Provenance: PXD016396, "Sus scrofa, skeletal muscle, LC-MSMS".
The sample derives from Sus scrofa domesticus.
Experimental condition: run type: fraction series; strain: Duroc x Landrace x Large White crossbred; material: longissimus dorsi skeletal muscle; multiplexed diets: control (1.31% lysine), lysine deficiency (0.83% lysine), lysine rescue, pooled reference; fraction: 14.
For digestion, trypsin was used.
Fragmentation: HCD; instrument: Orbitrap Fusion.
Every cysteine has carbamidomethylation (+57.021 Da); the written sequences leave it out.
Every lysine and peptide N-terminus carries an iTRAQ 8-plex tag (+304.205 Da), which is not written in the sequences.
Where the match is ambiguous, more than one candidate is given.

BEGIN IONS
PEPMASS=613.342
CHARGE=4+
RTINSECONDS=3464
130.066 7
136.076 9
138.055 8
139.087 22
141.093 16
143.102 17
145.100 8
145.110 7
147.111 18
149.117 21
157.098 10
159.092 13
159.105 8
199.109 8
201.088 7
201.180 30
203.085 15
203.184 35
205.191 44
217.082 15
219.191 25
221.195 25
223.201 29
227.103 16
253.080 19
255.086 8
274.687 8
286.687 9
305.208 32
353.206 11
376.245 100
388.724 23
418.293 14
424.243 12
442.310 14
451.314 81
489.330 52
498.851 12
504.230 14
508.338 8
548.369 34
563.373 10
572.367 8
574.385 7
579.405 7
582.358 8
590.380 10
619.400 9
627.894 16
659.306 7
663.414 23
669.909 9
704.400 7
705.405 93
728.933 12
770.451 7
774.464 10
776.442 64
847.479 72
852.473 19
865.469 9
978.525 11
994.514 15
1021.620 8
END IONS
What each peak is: 201.088 (int(AE)) | 203.085 (int(MA)) | 217.082 (int(TD)) | 376.245 (b1) | 442.310 (y2++) | 451.314 (y1) | 489.330 (b2) | 498.851 (y3++) | 563.373 (y4++) | 572.367 (b3-H2O) | 590.380 (b3) | 627.894 (y5++) | 663.414 (y6++) | 705.405 (b4) | 728.933 (y7++) | 776.442 (b5) | 847.479 (b6) | 994.514 (b7)
Peptide call: AITDAAM[Oxidation]MAEELKK
Confidence: 0.95
Other contenders: AITDAAMM[Oxidation]AEELKK [0.05]
Same sequence; the site is what is uncertain.
Modifications: oxidation on M7
Chemical formula: C85[13C]21H184N25[15N]3O32S2
Order not fixed by the main ion series: none